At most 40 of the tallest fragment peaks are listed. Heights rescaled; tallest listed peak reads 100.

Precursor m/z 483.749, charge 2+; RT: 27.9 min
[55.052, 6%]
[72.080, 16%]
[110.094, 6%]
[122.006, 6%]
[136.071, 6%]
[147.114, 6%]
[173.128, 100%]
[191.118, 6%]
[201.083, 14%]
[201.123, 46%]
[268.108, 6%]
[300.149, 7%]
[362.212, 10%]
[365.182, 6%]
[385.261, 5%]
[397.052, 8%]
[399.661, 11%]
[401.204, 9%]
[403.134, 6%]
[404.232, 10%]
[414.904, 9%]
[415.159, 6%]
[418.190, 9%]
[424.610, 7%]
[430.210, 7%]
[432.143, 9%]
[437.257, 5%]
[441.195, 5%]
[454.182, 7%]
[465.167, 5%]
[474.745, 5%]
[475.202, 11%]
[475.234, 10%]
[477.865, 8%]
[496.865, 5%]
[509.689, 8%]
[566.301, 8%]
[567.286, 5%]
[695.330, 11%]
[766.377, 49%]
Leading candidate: TVAEEVYR
Assignment confidence: fairly high, 95%
Mods: none
Molecular formula: C42H67N11O15
Matched intensity: 54%
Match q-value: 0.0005
Protein match: Menaquinone biosynthesis methyltransferase UbiE (ubiE, I3R8H9)
Position in protein: 114-121
Species: Haloferax mediterranei
Neutral mass: 965.483 Da
Interpreted peaks: 72.080 imm(V) | 173.128 a(2) | 201.123 b(2) | 401.204 b(4) | 437.257 y(3) | 474.745 parent-H2O²⁺ | 475.234 parent-NH3²⁺ | 566.301 y(4) | 695.330 y(5) | 766.377 y(6)

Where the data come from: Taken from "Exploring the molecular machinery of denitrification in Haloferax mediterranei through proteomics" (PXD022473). Organism(s): Haloferax mediterranei ATCC 33500. Conditions of this sample: strain: R-4 (ATCC 33500); material: membrane fraction (detergent micelles); genotype: wild type; treatment: anaerobic with 50 mM nitrate (denitrifying); time: 6 days anaerobic incubation; medium: 20% salt water with 0.5% yeast extract; extract: Triton X-100 solubilised membrane proteins; method: reversed-phase peptide LC, positive ESI QTOF, Auto MS/MS. Proteolysis: trypsin. MS/MS fragmentation: CID.